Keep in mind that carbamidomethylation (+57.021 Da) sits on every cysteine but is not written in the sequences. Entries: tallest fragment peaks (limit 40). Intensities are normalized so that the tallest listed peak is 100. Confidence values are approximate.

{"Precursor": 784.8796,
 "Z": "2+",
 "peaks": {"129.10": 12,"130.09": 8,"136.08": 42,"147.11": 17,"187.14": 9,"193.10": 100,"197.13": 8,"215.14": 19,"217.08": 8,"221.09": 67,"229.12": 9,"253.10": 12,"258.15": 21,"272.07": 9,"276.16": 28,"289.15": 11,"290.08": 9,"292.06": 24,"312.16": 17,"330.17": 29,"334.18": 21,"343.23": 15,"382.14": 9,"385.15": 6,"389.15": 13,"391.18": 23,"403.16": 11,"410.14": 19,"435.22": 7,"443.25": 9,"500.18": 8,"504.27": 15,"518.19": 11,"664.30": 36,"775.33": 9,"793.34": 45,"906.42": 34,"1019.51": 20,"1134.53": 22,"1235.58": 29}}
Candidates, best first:
  GYLTDLIECLDEK 99%
Calculated monoisotopic mass: 1567.7440 Da | Mass error: +0.4 ppm | Explained intensity: 88%
Matched peaks: 147.11 = y1; 276.16 = y2; 391.18 = y3; 504.27 = y4; 664.30 = y5; 793.34 = y6; 906.42 = y7; 1019.51 = y8; 1134.53 = y9; 1235.58 = y10; 221.09 = b2; 334.18 = b3; 435.22 = b4; 129.10 = y1-H2O; 130.09 = y1-NH3; 258.15 = y2-H2O; 775.33 = y6-H2O; 193.10 = a2; 187.14 = internal LT-CO; 197.13 = internal LT-H2O; 215.14 = internal LT; 217.08 = internal TD; 229.12 = internal DL; 272.07 = internal EC-H2O; 290.08 = internal EC; 312.16 = internal LTD-H2O; 330.17 = internal LTD; 385.15 = internal IEC-H2O; 389.15 = internal CLD; 403.16 = internal IEC; 443.25 = internal LTDL; 518.19 = internal ECLD; 136.08 = imm(Y)

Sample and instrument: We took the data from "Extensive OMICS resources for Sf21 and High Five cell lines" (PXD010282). The study's record names Spodoptera frugiperda and Trichoplusia ni. Recorded for this sample: strain: Sf21; material: cells; extract: tryptic peptides, high pH reversed-phase prefractionated; method: MaxQuant Andromeda peak list, HCD FTMS. The protease used was trypsin. Note that fragments of known charge are reported as if singly charged.